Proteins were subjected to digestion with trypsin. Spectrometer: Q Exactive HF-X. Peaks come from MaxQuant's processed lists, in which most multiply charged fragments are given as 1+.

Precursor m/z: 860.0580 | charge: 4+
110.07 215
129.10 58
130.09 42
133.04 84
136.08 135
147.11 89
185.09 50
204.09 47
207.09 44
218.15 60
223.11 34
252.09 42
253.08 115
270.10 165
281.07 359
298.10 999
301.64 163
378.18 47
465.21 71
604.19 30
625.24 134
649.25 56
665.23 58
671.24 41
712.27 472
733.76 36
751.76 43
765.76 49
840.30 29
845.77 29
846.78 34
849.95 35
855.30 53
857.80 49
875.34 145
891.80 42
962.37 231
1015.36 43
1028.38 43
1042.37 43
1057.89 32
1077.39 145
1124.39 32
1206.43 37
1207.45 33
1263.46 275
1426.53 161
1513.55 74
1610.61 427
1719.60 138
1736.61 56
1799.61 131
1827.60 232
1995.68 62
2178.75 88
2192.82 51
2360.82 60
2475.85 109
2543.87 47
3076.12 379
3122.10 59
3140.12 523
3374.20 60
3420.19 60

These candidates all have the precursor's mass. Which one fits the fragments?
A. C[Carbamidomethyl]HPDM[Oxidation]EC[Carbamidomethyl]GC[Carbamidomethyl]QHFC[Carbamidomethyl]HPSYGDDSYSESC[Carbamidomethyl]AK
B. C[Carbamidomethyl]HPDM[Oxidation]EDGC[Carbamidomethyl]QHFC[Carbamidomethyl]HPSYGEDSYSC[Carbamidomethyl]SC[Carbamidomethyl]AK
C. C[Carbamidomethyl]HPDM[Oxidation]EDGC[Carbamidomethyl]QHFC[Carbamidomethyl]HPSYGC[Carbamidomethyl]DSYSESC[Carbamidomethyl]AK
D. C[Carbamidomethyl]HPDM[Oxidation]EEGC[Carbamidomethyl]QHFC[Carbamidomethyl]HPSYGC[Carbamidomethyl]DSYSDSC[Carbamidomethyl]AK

Option B. Matched ions (b and y): 6 for A, 22 for B, 15 for C and 6 for D.

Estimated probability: 0.98
Marked peaks:
- y1, 147.11
- y2, 218.15
- y3, 378.18
- y4, 465.21
- y5, 625.24
- y6, 712.27
- y7, 875.34
- y8, 962.37
- y9, 1077.39
- y10, 1206.43
- y11, 1263.46
- y12, 1426.53
- y13, 1513.55
- y14, 1610.61
- y26, 3140.12
- b2, 298.10
- b12++, 765.76
- b13++, 845.77
- b14, 1827.60
- b16+++, 671.24
- b19, 2360.82
- b20, 2475.85
- y1-H2O, 129.10
- y1-NH3, 130.09
- y26-CH4SO, 3076.12
- y26-H2O, 3122.10
- a1, 133.04
- a2, 270.10
- a14, 1799.61
- internal PS, 185.09
- internal PDM[Oxidation]ED, 604.19
- internal PSYGED, 649.25
- Imm-H, 110.07
- Imm-Y, 136.08